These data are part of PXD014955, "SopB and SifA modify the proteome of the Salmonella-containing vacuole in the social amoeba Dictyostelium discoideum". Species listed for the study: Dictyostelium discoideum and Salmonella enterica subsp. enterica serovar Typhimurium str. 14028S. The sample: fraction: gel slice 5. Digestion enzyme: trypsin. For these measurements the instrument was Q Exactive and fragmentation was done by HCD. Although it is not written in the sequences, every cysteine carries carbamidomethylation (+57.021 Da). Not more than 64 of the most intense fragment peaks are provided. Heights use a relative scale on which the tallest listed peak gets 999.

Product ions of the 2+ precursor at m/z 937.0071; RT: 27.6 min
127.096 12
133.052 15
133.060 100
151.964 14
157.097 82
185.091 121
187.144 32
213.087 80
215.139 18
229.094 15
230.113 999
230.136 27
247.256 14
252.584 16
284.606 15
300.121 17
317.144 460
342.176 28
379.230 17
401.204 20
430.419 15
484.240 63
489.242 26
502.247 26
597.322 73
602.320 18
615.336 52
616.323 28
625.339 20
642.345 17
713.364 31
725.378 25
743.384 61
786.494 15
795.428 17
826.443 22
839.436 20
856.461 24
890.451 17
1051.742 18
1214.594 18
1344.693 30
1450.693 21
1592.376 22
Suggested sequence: TLTDAIQIFNNLIVSPN (0.99)
Error: +0.2 ppm
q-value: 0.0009
Taxon: Dictyostelium discoideum
Observed mass: 1872.000 Da
Cleavage: one end was not made by the enzyme
Peak assignments: 133.060 y(1) | 157.097 int(SP-CO) | 185.091 int(SP) | 187.144 a(2) | 213.087 y(2)-NH3 | 215.139 b(2) | 229.094 int(NN) | 230.113 y(2) | 300.121 y(3)-NH3 | 317.144 y(3) | 342.176 int(NNL) | 401.204 int(LTDA) | 484.240 b(5)-H2O | 489.242 int(IFNN) | 502.247 b(5) | 597.322 b(6)-H2O | 615.336 b(6) | 725.378 b(7)-H2O | 743.384 b(7) | 839.436 b(8)-NH3 | 856.461 b(8) | 1214.594 b(11)-NH3 | 1344.693 b(12)